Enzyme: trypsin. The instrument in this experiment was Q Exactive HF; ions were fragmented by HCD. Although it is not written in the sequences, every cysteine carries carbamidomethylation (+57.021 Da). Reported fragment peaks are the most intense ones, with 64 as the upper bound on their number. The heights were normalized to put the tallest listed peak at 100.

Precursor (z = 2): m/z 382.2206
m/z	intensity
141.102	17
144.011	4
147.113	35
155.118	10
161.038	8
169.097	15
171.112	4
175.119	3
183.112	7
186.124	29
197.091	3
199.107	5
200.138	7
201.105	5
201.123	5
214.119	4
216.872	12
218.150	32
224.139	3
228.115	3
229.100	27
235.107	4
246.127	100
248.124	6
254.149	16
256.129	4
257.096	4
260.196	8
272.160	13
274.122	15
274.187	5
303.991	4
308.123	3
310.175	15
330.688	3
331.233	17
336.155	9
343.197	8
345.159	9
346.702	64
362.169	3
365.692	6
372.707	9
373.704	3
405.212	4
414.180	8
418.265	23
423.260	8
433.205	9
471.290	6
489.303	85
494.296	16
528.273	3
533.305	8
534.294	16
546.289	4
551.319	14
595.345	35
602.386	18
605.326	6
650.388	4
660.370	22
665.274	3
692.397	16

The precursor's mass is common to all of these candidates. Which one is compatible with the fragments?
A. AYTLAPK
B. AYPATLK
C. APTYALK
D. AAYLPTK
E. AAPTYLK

Option: C; peptide: APTYALK.

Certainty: almost certain
Interpreted peaks: y1 = 147.113, y2 = 260.196, y3 = 331.233, y4 = 494.296, y5 = 595.345, y6 = 692.397, y6++ = 346.702, b2 = 169.097, b4 = 433.205, a2 = 141.102, a4 = 405.212, precursor-NH3++ = 373.704, internal TYA = 336.155, internal PTY = 362.169, internal PTYAL = 546.289